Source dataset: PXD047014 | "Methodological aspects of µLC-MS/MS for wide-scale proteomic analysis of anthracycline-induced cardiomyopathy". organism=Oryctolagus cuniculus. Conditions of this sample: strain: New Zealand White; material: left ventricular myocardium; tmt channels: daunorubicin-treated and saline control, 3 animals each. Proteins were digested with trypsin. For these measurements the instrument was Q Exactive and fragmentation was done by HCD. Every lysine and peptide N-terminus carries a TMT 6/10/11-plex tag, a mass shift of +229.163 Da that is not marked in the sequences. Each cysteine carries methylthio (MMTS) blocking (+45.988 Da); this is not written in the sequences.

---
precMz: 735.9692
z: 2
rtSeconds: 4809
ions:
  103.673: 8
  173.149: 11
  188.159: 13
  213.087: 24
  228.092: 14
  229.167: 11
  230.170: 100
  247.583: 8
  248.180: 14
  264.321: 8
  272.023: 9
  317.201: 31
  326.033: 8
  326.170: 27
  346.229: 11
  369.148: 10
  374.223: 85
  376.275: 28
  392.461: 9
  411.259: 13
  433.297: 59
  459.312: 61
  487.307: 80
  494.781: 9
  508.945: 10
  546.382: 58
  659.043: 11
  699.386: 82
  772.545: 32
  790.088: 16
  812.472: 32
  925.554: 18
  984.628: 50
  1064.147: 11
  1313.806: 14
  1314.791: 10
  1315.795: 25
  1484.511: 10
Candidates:
* SGLPDLILGK | 0.99
Formula: C62[13C]8H121N13[15N]2O18 | Matched intensity: 76% | Bonds covered: 8 of 9 | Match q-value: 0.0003 | Protein match: Epidermal growth factor receptor substrate 15 (EPS15, G1SLH7) | Position in protein: 46-55
Assigned peaks: {"y1": 376.275, "y2": 433.297, "y3": 546.382, "y5": 772.545, "y7": 984.628, "b1": 317.201, "b2": 374.223, "b3": 487.307, "b5": 699.386, "b6": 812.472, "b7": 925.554, "a2": 346.229, "a3": 459.312, "int PD": 213.087, "int LPD": 326.170, "intact tag": 230.170}